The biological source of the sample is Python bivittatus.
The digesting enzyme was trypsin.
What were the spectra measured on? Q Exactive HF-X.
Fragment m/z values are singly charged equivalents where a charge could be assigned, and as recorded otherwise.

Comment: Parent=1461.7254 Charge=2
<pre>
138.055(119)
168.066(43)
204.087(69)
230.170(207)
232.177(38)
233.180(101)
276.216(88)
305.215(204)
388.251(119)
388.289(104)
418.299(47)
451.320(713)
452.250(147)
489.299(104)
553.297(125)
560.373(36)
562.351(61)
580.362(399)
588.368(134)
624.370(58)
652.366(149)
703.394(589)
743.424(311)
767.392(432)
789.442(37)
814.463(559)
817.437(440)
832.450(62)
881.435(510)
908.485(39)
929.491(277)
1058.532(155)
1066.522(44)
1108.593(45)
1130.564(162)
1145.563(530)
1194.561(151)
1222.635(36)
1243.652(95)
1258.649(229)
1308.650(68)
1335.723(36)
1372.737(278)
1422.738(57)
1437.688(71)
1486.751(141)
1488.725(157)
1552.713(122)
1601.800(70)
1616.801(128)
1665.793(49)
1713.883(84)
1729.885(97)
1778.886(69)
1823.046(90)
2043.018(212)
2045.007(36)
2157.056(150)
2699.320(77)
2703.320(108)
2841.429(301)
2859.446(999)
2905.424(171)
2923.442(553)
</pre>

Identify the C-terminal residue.
That is lysine (K).

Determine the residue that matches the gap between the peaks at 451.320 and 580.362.
gap=129.042; residue=glutamate (E); residue mass=129.043

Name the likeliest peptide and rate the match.
[TMTpro]-M[Oxidation]TVDNPSELEDLLSEDAYEK[TMTpro] (confident)

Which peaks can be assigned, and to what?
* 451.320 = y1
* 580.362 = y2
* 743.424 = y3
* 814.463 = y4
* 929.491 = y5
* 1058.532 = y6
* 1145.563 = y7
* 1258.649 = y8
* 1486.751 = y10
* 452.250 = b1
* 553.297 = b2
* 652.366 = b3
* 767.392 = b4
* 881.435 = b5
* 1194.561 = b8
* 562.351 = y2-H2O
* 489.299 = b2-CH4SO
* 588.368 = b3-CH4SO
* 703.394 = b4-CH4SO
* 817.437 = b5-CH4SO
* 1130.564 = b8-CH4SO
* 1243.652 = b9-CH4SO
* 1713.883 = b13-CH4SO
* 2045.007 = b16-CH4SO
* 624.370 = a3
* 305.215 = intact tag

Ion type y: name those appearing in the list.
y1, y2, y3, y4, y5, y6, y7, y8 and y10.

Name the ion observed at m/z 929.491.
m/z 929.491 represents y5, namely the last 5 residues (DAYEK), charge 1+.

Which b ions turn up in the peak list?
b1, b2, b3, b4, b5 and b8.

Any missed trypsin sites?
Missed cleavages: none.